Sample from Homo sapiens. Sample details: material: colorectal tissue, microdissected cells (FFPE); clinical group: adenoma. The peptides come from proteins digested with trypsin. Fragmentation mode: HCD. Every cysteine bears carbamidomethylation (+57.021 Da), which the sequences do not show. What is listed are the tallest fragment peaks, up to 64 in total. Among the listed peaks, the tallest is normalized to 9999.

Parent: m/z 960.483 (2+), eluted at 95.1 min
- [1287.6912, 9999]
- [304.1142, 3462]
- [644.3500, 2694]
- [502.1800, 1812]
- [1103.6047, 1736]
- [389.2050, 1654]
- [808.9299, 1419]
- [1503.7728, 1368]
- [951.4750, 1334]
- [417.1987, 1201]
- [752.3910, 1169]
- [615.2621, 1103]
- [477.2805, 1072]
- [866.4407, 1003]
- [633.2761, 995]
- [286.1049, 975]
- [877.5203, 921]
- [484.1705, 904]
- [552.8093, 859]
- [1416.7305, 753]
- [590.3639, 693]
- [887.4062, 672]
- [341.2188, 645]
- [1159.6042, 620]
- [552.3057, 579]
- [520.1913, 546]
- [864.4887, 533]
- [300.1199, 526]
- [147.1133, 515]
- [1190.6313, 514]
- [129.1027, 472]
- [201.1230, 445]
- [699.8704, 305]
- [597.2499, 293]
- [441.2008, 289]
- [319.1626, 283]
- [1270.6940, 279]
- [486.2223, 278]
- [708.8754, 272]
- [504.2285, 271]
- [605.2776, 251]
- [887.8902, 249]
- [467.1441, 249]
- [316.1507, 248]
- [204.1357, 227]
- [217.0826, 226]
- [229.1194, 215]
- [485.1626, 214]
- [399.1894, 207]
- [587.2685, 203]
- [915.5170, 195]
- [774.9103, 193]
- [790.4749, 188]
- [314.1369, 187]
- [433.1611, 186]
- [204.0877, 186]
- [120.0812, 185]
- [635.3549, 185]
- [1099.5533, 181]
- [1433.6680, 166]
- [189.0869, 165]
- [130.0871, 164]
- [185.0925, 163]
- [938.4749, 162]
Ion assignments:
y1 +K 147.11
y4 +SSR 477.28
y5 +L 590.36
y7 +SI 790.47
y8 +S 877.52
y10 +PE 1103.60
y10++ 552.31
y11 +S 1190.63
y12 +P 1287.69
y12++ 644.35
y13 +E 1416.73
y13++ 708.88
y14 +S 1503.77
y14++ 752.39
y15++ +I 808.93
y16++ +D 866.44
b2 +TS 189.09
b3 +D 304.11
b4 +I 417.20
b5 +S 504.23
b6 +E 633.28
y1-H2O 129.10
y1-NH3 130.09
y12-H2O++ 635.35
y13-H2O++ 699.87
b3-H2O 286.10
b4-H2O 399.19
b5-H2O 486.22
b6-H2O 615.26
a4 389.21
a6 605.28
prec-H2O++ 951.48
internal PS 185.09
internal IS 201.12
internal SE 217.08
internal DI 229.12
internal SEP 314.14
internal SDI 316.15
Leading candidate: TSDISEPSPESSILSSRK
Confidence: confident, 99%
Modifications: none
Molecular formula: C79H134N22O33
Share of listed intensity explained: 78%
Bond coverage: 12 of 17
Species: Homo sapiens